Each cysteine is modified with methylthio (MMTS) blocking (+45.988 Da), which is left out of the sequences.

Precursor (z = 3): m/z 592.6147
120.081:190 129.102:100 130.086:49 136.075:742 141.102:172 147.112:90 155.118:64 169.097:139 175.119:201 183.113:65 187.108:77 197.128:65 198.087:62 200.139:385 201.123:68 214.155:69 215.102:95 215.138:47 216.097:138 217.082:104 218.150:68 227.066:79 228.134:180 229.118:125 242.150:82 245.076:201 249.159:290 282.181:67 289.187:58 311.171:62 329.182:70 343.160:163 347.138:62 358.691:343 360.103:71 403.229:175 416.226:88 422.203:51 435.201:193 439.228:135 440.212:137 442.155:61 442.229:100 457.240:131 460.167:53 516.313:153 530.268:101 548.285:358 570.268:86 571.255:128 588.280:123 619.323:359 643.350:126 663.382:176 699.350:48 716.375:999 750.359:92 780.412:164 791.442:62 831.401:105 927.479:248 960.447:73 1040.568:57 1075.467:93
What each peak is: 175.119 -> y1 +R, 435.201 -> y3 +ME, 548.285 -> y4 +L, 619.323 -> y5 +A, 716.375 -> y6 +P, 358.691 -> y6++, 831.401 -> y7 +D, 960.447 -> y8 +E, 1075.467 -> y9 +D, 242.150 -> b2 +QL, 329.182 -> b3 +S, 457.240 -> b4 +Q, 588.280 -> b5 +M, 699.350 -> y6-NH3, 311.171 -> b3-H2O, 439.228 -> b4-H2O, 440.212 -> b4-NH3, 570.268 -> b5-H2O, 571.255 -> b5-NH3, 214.155 -> a2, 141.102 -> int PA-CO, 169.097 -> int PA, 183.113 -> int LS-H2O, 198.087 -> int SQ-H2O, 201.123 -> int LS, 216.097 -> int SQ, 217.082 -> int DE-CO, 227.066 -> int DE-H2O, 229.118 -> int LD, 245.076 -> int DE, 282.181 -> int PAL, 347.138 -> int SQM, 360.103 -> int DED
Top hit: QLSQMLDEDPALMER
Reliability: 99%
Precursor mass error: -0.4 ppm; Matched intensity: 54%; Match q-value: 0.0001; Neutral mass: 1774.822 Da; Order not shown by the fragments: Q1-L2, M13-E14

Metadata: Sample species: Marchantia polymorpha. Protease: trypsin. How were the spectra acquired? On Orbitrap Exploris 480, using HCD.